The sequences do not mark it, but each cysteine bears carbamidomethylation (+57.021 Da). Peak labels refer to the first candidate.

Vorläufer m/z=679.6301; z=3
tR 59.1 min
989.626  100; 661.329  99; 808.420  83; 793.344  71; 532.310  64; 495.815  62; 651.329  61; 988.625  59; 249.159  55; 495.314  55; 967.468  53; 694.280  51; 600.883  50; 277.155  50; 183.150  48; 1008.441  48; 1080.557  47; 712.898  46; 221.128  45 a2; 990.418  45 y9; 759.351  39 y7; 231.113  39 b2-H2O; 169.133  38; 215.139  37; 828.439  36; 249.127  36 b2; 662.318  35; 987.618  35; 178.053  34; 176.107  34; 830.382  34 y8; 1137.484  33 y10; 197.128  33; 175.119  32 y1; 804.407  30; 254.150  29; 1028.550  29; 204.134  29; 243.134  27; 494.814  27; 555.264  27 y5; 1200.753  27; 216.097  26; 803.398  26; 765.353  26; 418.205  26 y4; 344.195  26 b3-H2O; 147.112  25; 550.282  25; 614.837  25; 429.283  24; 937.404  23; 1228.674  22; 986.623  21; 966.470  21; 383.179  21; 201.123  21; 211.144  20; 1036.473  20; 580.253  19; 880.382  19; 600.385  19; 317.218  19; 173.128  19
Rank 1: FTIYNNM(ox)FCAGFHEGGR
Assignment confidence: 0.99
Alternatives: none in contention
Molecular formula: C90H125N25O26S2
Monoisotopic mass: 2035.8669 Da
Mass error: +0.8 ppm
Explained intensity: 16%
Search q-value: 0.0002
Protein: Coagulation factor IX (F9, P00740)
Position in protein: 388-404
Organism: Homo sapiens

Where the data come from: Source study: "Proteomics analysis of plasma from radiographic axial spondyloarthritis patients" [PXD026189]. In terms of species, the sample is from Homo sapiens. Conditions of this sample: material: depleted plasma; treatment: adalimumab; clinical group: axial spondyloarthritis, responder. Digestion was done with trypsin. The instrument was Q Exactive HF.